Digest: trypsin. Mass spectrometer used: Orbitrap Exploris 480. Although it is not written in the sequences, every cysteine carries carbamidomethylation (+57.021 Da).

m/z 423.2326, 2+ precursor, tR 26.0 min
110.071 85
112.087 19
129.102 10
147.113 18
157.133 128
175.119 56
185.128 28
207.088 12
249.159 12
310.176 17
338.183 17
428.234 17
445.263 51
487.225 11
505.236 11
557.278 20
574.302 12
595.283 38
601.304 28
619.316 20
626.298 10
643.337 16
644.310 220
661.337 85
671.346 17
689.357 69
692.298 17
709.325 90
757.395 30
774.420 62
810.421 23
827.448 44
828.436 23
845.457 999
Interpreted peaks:
175.119 → y1 +R
445.263 → y3 +NR
574.302 → y4 +E
661.337 → y5 +S
774.420 → y6 +L
185.128 → b2 +AL
671.346 → b6
428.234 → y3-NH3
557.278 → y4-NH3
644.310 → y5-NH3
757.395 → y6-NH3
157.133 → a2
845.457 → p
487.225 → internal SENR
112.087 → immonium R-NH3
Best hit: ALSENRR (confident, 99%)
PTMs: none; Precursor mass error: -1.0 ppm; Neutral mass: 844.451 Da; Residues whose order the peaks leave open: N5-R6